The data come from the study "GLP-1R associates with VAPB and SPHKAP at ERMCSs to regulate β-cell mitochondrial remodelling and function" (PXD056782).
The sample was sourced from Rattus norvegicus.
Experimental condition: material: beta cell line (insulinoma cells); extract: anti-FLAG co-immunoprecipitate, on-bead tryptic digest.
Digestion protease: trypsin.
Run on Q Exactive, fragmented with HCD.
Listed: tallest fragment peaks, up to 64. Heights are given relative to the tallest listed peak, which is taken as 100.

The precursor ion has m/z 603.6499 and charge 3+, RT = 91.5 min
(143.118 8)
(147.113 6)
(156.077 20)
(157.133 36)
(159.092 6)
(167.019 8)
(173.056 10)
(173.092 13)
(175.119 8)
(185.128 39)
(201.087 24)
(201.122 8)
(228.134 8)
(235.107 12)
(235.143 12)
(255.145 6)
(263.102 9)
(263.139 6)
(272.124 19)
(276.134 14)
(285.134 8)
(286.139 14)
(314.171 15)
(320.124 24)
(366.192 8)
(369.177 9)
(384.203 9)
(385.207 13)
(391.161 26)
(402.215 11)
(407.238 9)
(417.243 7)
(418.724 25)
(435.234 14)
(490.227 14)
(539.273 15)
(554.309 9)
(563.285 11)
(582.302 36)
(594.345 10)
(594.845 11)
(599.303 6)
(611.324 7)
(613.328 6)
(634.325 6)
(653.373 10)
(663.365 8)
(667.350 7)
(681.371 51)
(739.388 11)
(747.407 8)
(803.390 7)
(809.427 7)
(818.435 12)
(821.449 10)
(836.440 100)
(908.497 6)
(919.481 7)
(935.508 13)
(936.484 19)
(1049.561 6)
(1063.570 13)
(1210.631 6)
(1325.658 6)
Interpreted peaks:
* 836.440 = y7
* 681.371 = internal PSLHFV
* 185.128 = b2
* 157.133 = a2
* 582.302 = internal PSLHF
* 391.161 = internal DFGA
* 418.724 = y7^2
* 320.124 = internal DFG
* 156.077 = y1
* 272.124 = internal AEA
* 539.273 = y4
* 314.171 = b3
* 286.139 = internal AVD
* 435.234 = internal PSLH
* 276.134 = internal FGA
* 1063.570 = y10
* 385.207 = b4
* 935.508 = y8
* 818.435 = y7-18
* 739.388 = y6
* 402.215 = y3
* 384.203 = y3-18
* 228.134 = internal GAV
* 803.390 = b8
* 599.303 = b6
* 1325.658 = y12
* 1210.631 = y11
* 255.145 = y2
Suggested sequence: LAEAVDFGAVPSLHFVH [secure]
Modifications: none
Matched intensity: 63%
Bond coverage: 14 of 16
From protein: G-rich sequence factor 1 (Grsf1, A0A8I6G4I5)
Position in protein: 533-549
Organism: Rattus norvegicus
Specificity: one end was not made by the enzyme
Order taken from the database: L1-A2, S12-L13